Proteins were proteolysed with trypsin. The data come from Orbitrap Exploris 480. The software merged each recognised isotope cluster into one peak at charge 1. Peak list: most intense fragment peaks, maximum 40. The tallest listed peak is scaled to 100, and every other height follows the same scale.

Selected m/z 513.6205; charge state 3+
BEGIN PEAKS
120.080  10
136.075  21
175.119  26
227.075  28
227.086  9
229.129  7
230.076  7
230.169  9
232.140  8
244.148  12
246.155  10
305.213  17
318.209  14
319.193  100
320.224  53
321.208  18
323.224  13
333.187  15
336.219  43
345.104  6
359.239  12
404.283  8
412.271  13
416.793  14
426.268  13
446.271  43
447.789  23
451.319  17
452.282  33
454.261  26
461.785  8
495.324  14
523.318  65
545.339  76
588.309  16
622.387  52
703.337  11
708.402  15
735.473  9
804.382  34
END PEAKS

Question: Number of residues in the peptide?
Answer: Peptide length = 11 residues.

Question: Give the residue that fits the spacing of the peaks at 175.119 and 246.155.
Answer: The peaks are 71.036 apart, matching alanine (A) with residue mass 71.037.

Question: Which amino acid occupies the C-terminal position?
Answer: Arginine (R).

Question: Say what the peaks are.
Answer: 175.12 y1 +R; 246.16 y2 +A; 359.24 y3 +I; 588.31 y5 +ND; 703.34 y6 +D; 804.38 y7 +T; 452.28 b1 +[TMTpro]-F; 523.32 b2 +A; 622.39 b3 +V; 735.47 b4 +L; 229.13 y2-NH3; 495.32 a2; 345.10 int(DND); 120.08 immonium F; 305.21 tag ion

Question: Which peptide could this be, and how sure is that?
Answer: [TMTpro]-FAVLTDNDIAR
Confidence: near certain

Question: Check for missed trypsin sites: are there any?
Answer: None were missed.